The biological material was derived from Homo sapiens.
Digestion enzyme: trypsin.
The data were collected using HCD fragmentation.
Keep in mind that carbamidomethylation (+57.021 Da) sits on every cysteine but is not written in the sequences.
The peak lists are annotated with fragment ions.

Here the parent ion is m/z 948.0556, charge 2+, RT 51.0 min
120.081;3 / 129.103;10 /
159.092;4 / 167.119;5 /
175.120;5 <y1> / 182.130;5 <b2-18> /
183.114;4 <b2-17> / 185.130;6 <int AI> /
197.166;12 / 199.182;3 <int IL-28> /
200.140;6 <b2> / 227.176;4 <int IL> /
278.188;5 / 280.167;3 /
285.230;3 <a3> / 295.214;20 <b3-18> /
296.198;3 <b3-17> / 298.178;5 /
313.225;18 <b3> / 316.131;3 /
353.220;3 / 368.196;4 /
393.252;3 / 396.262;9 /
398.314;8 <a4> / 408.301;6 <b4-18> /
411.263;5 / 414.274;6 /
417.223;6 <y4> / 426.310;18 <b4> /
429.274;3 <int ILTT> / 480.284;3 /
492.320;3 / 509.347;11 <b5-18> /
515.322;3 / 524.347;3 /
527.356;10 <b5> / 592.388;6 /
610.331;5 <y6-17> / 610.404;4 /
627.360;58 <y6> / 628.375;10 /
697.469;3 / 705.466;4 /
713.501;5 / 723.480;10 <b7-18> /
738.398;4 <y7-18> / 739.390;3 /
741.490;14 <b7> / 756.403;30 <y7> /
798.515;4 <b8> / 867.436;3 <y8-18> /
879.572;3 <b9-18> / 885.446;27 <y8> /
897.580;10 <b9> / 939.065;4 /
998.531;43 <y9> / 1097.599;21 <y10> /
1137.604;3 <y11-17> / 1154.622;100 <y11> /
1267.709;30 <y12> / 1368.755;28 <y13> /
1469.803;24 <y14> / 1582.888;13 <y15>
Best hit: KAILTTIGVLEEPLGNAR
Match probability: 99%
Theoretical neutral mass: 1894.0888 Da | Precursor mass error: +4.2 ppm | Cleavages seen: 13 of 17 | From protein: Serine/threonine-protein phosphatase 6 regulatory subunit 2 (PPP6R2, O75170) | Location: 326-343